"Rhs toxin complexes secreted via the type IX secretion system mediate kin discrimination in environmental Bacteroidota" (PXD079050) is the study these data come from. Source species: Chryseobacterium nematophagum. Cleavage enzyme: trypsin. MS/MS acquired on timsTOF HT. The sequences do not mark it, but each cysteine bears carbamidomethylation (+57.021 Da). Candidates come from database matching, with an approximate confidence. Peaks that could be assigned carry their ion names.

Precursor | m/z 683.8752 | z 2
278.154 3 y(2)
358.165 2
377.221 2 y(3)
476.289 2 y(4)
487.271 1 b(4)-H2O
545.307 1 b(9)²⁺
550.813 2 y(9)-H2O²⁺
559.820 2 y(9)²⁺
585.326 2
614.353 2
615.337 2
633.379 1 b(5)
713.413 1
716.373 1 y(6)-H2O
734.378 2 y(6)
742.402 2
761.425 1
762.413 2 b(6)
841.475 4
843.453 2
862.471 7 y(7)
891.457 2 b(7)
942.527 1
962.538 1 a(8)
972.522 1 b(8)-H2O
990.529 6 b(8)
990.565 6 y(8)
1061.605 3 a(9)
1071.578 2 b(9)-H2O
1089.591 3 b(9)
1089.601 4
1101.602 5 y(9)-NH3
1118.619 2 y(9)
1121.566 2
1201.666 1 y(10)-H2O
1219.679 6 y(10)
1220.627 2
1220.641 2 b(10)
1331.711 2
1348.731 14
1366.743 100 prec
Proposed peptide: FTQKKEEVVMK [99%]
Modified residues: none
Monoisotopic mass: 1365.7326 Da
Bond coverage: 10 of 10
Organism: Chryseobacterium nematophagum
Measured neutral mass: 1365.736 Da
Order taken from the database: none